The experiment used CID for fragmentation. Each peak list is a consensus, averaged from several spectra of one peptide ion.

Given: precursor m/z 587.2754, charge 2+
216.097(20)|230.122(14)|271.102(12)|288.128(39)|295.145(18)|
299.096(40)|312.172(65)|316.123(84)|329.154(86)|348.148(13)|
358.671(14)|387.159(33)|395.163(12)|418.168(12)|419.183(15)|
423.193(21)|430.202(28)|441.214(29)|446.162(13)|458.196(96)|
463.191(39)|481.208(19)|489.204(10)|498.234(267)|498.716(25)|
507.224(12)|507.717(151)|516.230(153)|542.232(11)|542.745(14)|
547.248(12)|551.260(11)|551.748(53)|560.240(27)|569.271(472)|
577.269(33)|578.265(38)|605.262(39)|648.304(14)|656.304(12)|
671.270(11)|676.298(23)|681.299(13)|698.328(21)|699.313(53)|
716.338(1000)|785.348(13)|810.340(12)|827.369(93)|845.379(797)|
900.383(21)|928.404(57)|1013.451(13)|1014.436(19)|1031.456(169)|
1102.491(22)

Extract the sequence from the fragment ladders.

The precursor at m/z 587.2754, charge 2+, has a neutral mass of 1172.536 Da.

From the C-terminus, the y series, with water plus one proton (19.018) as its origin:
y2 312.172: +293.154 = possibly H + R (order not shown)
y3 441.214: +129.042 = E
y4 498.234: +57.020 = G
y5 569.271: +71.037 = A
y6 716.338: +147.067 = F
y7 845.379: +129.041 = E
y8 1031.456: +186.077 = W
y9 1102.491: +71.035 = A
From the last y ion up to MH+: 71.05 = A

b ions, from the N-terminus, starting at a proton (1.007):
b? 329.154: +328.147 = an open gap
b? 458.196: +129.042 = E
b? 605.262: +147.066 = F
b? 676.298: +71.036 = A

These singly charged ions give only part of the sequence: AAWEFAGE<293.154>.

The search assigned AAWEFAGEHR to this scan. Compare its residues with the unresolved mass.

The gap of 293.154 is HR, calculated 293.160.
Calculated mass 1172.536 Da; observed 1172.536 Da.

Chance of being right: 0.99
Fragment matches:
716.338	y_6
845.379	y_7
569.271	y_5
498.234	y_4
1031.456	y_8
516.230	y_8 2+
507.717	y_8-NH3 2+
458.196	b_4
827.369	y_7-H2O
329.154	b_3
316.123	internal-WE
312.172	y_2
699.313	y_6-NH3
551.748	y_9 2+
288.128	internal-WE-CO
605.262	b_5
463.191	internal-WEF
578.265	precursor-H2O 2+
387.159	internal-AWE
577.269	a_5
441.214	y_3
430.202	a_4
676.298	b_6
1102.491	y_9
423.193	y_7 2+
698.328	y_6-H2O
481.208	y_4-NH3
1014.436	y_8-NH3
295.145	y_2-NH3
358.671	y_6 2+
648.304	a_6
542.745	y_9-H2O 2+
348.148	internal-EFA
1013.451	y_8-H2O
507.224	y_8-H2O 2+
395.163	internal-AGEH
551.260	y_5-H2O